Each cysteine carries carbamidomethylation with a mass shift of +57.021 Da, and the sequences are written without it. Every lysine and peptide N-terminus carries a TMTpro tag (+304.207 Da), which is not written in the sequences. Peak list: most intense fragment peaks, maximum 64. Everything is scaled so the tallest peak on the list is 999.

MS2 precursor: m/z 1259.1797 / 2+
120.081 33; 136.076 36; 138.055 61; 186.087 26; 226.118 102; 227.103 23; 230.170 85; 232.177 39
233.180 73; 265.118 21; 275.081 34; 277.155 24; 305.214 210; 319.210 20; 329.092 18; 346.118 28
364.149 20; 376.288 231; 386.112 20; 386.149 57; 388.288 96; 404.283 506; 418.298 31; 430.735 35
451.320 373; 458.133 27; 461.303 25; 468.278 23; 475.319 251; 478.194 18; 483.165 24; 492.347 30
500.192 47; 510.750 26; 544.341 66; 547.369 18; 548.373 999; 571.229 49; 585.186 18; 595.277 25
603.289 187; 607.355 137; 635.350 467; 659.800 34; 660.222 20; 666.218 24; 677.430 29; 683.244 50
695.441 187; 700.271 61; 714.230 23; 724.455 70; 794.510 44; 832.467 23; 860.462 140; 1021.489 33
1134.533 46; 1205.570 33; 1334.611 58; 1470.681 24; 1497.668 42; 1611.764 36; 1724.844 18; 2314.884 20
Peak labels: y1 +K 451.320; y2 +P 548.373; y3 +F 695.441; y4 +V 794.510; b1 +V 404.283; b2 +A 475.319; b3 +C 635.350; b5 +PQ 860.462; b7 +CN 1134.533; b8 +A 1205.570; b9 +E 1334.611; b10 +Y 1497.668; y3-H2O 677.430; a1 376.288; a3 607.355; a5 832.467; internal-NA 186.087; internal-PQ 226.118; internal-CN 275.081; internal-YL 277.155; internal-CNA 346.118; internal-AEY 364.149; internal-CPQ 386.149; internal-NAEY 478.194; internal-PQCN 500.192; internal-PQCNA 571.229; internal-PQCNAE 700.271; F immonium 120.081; Y immonium 136.076; intact tag 305.214
What it could be:
1. VACPQCNAEYLIVFPK (99%)
Modifications: only the fixed ones | Molecular formula: C102[13C]14H183N23[15N]4O30S2 | Monoisotopic mass: 2516.3417 Da | Error: +1.3 ppm | Intensity explained: 76% | Backbone bonds with an ion: 12 of 15 | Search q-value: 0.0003 | Protein: E3 ubiquitin-protein ligase MARCHF5 (Marchf5, B0BNF6) | Residues: 63-78 | Organism: Rattus norvegicus | Measured neutral mass: 2516.345 Da | Order taken from the database: P4-Q5, C6-N7

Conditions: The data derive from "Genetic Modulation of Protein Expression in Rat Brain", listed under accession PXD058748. The origin of the sample is Rattus norvegicus. Sample conditions: material: whole brain. Peptides were generated by digestion with trypsin. Recorded with HCD fragmentation (instrument: Orbitrap Fusion).